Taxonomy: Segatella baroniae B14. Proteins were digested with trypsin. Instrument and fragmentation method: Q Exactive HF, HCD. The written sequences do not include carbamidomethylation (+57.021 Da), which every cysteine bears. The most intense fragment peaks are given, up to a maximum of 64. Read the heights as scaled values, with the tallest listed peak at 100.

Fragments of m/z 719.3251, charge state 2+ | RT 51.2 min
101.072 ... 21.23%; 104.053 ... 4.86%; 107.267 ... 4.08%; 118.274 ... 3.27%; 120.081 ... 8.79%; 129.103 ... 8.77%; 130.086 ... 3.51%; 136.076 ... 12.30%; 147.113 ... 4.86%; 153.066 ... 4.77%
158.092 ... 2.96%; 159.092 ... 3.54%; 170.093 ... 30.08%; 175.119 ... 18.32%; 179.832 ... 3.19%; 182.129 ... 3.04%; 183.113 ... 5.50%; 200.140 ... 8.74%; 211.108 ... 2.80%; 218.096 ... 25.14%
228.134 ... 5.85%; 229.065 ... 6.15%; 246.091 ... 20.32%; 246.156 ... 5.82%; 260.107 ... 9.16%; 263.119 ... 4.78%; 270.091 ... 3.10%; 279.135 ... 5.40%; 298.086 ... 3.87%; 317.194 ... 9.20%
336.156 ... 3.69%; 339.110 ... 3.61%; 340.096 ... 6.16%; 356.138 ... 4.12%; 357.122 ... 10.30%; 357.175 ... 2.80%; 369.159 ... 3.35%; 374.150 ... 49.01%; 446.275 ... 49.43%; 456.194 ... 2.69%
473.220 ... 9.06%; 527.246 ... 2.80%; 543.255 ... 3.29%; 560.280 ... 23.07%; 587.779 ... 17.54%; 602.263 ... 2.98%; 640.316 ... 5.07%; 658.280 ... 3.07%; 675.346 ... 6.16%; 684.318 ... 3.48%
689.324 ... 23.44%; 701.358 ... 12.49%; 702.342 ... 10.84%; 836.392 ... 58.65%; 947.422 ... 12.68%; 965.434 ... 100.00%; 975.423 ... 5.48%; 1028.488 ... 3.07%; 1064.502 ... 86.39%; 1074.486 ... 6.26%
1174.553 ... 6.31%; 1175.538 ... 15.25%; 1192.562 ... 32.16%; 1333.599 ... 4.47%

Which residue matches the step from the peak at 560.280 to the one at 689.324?
Between the peaks lies a gap of 129.044, matching glutamate (E), for which the residue mass is 129.043.

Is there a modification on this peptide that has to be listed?
No, there is none to report.

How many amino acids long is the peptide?
It has 12 residues.

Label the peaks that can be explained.
imm. Q 101.07; imm. M 104.05; imm. F 120.08; y1-NH3 158.09; y1 175.12; QV-CO internal 200.14; a2 218.10; QV internal 228.13; b2-NH3 229.07; b2 246.09; y2 246.16; MQ internal 260.11; y3 317.19; y6-H2O^2 336.16; b3-H2O 356.14; b3-NH3 357.12; QVE internal 357.18; b3 374.15; b4-NH3 456.19; b4 473.22; y5-NH3 543.26; y5 560.28; y10-H2O^2 587.78; b5 602.26; y6 689.32; y7 836.39; y8-H2O 947.42; y8 965.43; y9 1064.50; y10-H2O 1174.55; y10-NH3 1175.54; y10 1192.56

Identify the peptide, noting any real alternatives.
1) NMQVEFENEAAR	very high

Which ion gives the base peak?
The peak at m/z 965.434 is the ion y8, which here means the last 8 residues (EFENEAAR), charge 1+.

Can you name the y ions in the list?
y1, y2, y3, y5, y6, y7, y8, y9 and y10.

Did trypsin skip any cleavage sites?
None.

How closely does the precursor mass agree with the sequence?
The calculated m/z is 719.3250, so the error is +0.2 ppm.